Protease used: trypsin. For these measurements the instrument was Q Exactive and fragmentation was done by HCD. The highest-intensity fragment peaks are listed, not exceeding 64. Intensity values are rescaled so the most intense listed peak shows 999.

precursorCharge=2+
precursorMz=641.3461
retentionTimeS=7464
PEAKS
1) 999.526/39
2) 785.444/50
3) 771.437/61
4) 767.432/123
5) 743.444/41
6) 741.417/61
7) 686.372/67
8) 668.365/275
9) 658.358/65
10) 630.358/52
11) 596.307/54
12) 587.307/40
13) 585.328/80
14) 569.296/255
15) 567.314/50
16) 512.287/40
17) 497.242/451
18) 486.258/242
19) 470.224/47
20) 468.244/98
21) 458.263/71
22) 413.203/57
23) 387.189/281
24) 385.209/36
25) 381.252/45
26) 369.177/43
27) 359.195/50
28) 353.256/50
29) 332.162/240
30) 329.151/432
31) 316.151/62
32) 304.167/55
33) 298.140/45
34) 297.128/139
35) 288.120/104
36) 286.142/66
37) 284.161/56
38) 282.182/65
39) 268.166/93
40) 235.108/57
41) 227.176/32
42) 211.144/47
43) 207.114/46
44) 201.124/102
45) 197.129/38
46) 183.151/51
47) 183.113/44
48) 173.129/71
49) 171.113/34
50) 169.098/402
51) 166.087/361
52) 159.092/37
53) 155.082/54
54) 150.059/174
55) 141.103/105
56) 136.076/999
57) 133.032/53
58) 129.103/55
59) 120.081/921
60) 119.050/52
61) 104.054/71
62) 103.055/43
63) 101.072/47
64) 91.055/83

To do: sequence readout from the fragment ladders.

The neutral mass is 1280.678 Da for the 2+ precursor at m/z 641.3461.

Starting from water plus a proton (19.018), the y series reads from the C-terminus:
y1 166.087: +147.069 = F
y2 329.151: +163.064 = Y
y4 497.242: +168.091 = a gap consistent with A + P
y5 596.307: +99.065 = V
From the last y ion to the intact peptide (MH+): 685.38 = an open gap

With a proton (1.007) as the starting point, the b ladder from the N-terminus reads:
b2 201.124: +200.117 = a gap consistent with L/I + S, or T + V
b3 316.151: +115.027 = D
b4 387.189: +71.038 = A
b5 486.258: +99.069 = V
b6 585.328: +99.070 = V
b7 686.372: +101.044 = T
b8 785.444: +99.072 = V

Result: {200.117}DAVVTV{168.091}YF, incomplete where a mass is shown.

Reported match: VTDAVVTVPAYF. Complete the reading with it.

Gap 200.117 -> VT (200.116)
Gap 168.091 -> PA (168.090)
The whole peptide comes to 1280.665 Da, against 1280.678 measured.

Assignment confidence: 0.99
Ions assigned:
ion	m/z
immonium F	120.081
immonium Y	136.076
int(PA-28)	141.103
y_1	166.087
int(PA)	169.098
int(AV)	171.113
a_2	173.129
b_2-18	183.113
int(VP)	197.129
b_2	201.124
int(AY-28)	207.114
int(AY)	235.108
int(VPA)	268.166
int(DAV)	286.142
int(TDA)	288.120
b_3-18	298.140
b_3	316.151
y_2	329.151
int(PAY)	332.162
a_4	359.195
b_4-18	369.177
int(DAVV)	385.209
b_4	387.189
a_5	458.263
b_5-18	468.244
b_5	486.258
y_4	497.242
b_6-18	567.314
b_6	585.328
y_5	596.307
b_7-18	668.365
b_7	686.372
b_8-18	767.432
b_8	785.444